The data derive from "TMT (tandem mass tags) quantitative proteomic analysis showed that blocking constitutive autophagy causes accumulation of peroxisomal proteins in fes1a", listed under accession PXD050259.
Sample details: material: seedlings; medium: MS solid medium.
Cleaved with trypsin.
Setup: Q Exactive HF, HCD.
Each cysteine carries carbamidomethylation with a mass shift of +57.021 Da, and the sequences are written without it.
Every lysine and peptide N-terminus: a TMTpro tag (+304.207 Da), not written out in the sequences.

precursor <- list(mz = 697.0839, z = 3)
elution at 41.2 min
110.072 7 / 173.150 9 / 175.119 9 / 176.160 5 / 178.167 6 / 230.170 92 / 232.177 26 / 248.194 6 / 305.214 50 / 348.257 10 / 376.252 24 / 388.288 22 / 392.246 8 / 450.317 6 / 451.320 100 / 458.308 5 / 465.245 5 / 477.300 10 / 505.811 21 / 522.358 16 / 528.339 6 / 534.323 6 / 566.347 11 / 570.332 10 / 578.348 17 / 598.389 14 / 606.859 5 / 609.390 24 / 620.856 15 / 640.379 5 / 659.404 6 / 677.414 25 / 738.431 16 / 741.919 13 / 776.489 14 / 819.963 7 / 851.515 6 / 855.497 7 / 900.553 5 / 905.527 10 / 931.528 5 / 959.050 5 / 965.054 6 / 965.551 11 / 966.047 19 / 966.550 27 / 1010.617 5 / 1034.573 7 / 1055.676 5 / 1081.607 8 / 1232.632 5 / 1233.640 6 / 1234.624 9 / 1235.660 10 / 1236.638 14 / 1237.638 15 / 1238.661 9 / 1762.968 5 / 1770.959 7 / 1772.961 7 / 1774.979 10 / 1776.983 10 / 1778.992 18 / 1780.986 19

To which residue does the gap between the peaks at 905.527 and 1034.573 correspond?
The gap comes to 129.046. The residue that fits is glutamate (E), residue mass 129.043.

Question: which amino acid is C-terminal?
Lysine (K)

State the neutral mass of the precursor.
The calculation (m/z − 1.00728) × 3 returns 2088.230 Da.

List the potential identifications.
ATTVVEEGKDK (confidence 0.99)

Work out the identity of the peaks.
451.320 (y1); 566.347 (y2); 1055.676 (y4); 528.339 (y4(2+)); 376.252 (b1); 477.300 (b2); 578.348 (b3); 677.414 (b4); 776.489 (b5); 905.527 (b6); 1034.573 (b7); 819.963 (b10(2+)); 659.404 (b4-H2O); 348.257 (a1); 305.214 (intact tag)